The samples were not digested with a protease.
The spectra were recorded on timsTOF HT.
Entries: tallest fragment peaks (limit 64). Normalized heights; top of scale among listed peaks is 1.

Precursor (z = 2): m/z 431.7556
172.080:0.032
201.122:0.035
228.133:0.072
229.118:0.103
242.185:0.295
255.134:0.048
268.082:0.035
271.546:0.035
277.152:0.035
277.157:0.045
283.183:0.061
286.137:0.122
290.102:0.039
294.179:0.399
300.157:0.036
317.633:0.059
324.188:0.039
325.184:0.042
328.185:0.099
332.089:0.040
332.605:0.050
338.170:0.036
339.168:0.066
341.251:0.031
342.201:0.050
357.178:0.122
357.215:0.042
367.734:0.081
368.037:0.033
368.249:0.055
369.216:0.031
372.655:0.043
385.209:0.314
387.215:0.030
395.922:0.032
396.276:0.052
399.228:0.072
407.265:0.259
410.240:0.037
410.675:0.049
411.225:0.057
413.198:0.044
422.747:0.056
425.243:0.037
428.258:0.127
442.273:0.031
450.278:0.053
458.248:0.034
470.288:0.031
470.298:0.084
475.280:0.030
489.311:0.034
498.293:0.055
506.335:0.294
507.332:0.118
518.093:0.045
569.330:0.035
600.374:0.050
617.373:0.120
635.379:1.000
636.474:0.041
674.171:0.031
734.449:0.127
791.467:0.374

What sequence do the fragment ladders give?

For precursor m/z 431.7556 and charge 2+: neutral mass 861.497 Da.

The y series goes from the C-terminus, and its starting value is water plus a proton (19.018):
y2 294.179: +275.161 = a mass that would fit F + K
y3 407.265: +113.086 = L/I
y4 506.335: +99.070 = V
y5 635.379: +129.044 = E
y6 734.449: +99.070 = V
y7 791.467: +57.018 = G
Beyond the last y ion, up to the whole peptide (MH+): 71.04 = A

The b ladder begins at 1.007 (a proton) and is read from the N-terminus:
b ion 228.133: +227.126 = a mass that would fit A + R, or L/I + N, or Q + V
b ion 357.178: +129.045 = E
b ion 569.330: +212.152 = a mass that would fit L/I + V
Final b -> MH+ less water: 275.16 = a mass that would fit F + K

Putting the steps together: AGVEVL[275.161 Da]. This is not a full sequence. L is written for L/I.

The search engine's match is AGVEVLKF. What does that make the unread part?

275.161 = KF (calculated 275.163)
Calculated mass 861.496 Da; observed 861.497 Da.

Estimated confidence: high, 95%
Peaks accounted for: y2 at 294.18, y3 at 407.27, y4 at 506.34, y5 at 635.38, y6 at 734.45, y7 at 791.47, b3 at 228.13, b4 at 357.18, b6 at 569.33, y2-NH3 at 277.15, y4-NH3 at 489.31, y5-H2O at 617.37, b4-H2O at 339.17, parent-H2O²⁺ at 422.75, internal VE-CO at 201.12, internal VE at 229.12, internal LK at 242.19, internal VEV at 328.19, internal EVL at 342.20, internal GVEV at 385.21, internal EVLK at 470.30